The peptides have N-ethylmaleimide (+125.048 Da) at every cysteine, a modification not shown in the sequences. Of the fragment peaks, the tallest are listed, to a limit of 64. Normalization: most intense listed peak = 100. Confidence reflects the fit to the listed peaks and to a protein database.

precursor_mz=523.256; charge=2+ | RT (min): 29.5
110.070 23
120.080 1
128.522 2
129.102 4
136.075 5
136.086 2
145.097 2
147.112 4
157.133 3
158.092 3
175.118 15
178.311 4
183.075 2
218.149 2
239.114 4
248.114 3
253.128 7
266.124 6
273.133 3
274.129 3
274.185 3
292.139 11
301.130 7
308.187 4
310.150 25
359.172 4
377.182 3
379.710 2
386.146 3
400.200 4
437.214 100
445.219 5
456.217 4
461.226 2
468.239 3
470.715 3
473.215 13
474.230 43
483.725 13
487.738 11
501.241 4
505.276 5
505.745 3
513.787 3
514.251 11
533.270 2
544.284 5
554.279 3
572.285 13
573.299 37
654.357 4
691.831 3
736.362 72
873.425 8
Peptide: ATHYVPSDR (prob. 99%)
Modifications: none; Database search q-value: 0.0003; Observed mass: 1044.497 Da; Termini: one end was not made by the enzyme; Order not fixed by the main ion series: S7-D8
Identified fragments:
110.070 23 Imm-H
120.080 1 n/a
128.522 2 n/a
129.102 4 n/a
136.075 5 Imm-Y
136.086 2 n/a
145.097 2 a2
147.112 4 n/a
157.133 3 n/a
158.092 3 y1-NH3
175.118 15 y1
178.311 4 n/a
183.075 2 n/a
218.149 2 n/a
239.114 4 TH internal
248.114 3 n/a
253.128 7 n/a
266.124 6 n/a
273.133 3 HY-CO internal
274.129 3 n/a
274.185 3 n/a
292.139 11 b3-H2O
301.130 7 HY internal
308.187 4 n/a
310.150 25 b3
359.172 4 y3-H2O
377.182 3 y3
379.710 2 n/a
386.146 3 n/a
400.200 4 HYV internal
437.214 100 y7²⁺
445.219 5 a4
456.217 4 y4-H2O
461.226 2 n/a
468.239 3 n/a
470.715 3 n/a
473.215 13 b4
474.230 43 y4
483.725 13 n/a
487.738 11 y8²⁺
501.241 4 THYV internal
505.276 5 n/a
505.745 3 n/a
513.787 3 n/a
514.251 11 precursor-H2O²⁺
533.270 2 n/a
544.284 5 a5
554.279 3 b5-H2O
572.285 13 b5
573.299 37 y5
654.357 4 n/a
691.831 3 n/a
736.362 72 y6
873.425 8 y7

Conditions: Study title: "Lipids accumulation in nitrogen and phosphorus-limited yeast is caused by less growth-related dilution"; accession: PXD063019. The study's record names Yarrowia lipolytica and Rhodotorula toruloides. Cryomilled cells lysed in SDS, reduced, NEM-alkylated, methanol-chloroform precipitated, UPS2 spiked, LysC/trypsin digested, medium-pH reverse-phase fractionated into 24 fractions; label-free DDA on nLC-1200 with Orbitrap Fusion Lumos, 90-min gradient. Recorded for this sample: strain: IFO0880; material: cells; method: label-free data-dependent acquisition, Orbitrap Fusion Lumos. The digestion used trypsin. The data were collected using HCD fragmentation.